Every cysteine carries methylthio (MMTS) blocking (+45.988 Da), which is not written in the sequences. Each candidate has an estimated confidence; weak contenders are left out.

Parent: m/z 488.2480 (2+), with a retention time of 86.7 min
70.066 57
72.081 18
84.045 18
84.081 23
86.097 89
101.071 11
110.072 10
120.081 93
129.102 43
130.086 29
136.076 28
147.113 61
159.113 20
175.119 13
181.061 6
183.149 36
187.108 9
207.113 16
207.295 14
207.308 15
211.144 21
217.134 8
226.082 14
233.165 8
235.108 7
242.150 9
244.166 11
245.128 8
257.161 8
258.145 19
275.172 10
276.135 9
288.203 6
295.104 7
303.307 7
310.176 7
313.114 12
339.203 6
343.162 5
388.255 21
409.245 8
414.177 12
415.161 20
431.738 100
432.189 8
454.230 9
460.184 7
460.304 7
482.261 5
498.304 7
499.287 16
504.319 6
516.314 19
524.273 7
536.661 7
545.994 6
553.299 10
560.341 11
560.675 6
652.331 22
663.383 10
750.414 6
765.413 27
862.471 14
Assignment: [-17.0265]-QNSFQLQK
Certainty: 99%
Modifications: cyclisation to pyroglutamate on the N-terminus
Elemental formula: C43H66N12O14
Error: -0.7 ppm
Bond coverage: 6 of 7
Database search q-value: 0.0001
Organism: Mus musculus
Peak assignments:
84.045: a1
84.081: imm K-NH3
86.097: imm L/I
101.071: imm Q
120.081: imm F
129.102: y1-H2O
130.086: y1-NH3
147.113: y1
226.082: b2
257.161: y2-H2O
258.145: y2-NH3
275.172: y2
295.104: b3-H2O
313.114: b3
388.255: y3
432.189: a4
460.184: b4
498.304: y4-H2O
499.287: y4-NH3
516.314: y4
663.383: y5
750.414: y6

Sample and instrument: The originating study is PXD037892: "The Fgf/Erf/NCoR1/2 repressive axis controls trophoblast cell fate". Organism of origin: Mus musculus. The sample: strain: TSGFP trophoblast stem cell line; material: trophoblast stem cells; genotype: Tbl1x-3xFlag overexpression; treatment: PD0325901; dose: 3 µM; extract: anti-FLAG co-immunoprecipitation of nuclear extract, on-bead digest; method: Q Exactive HF. The digest was prepared with trypsin. The fragmentation method was HCD.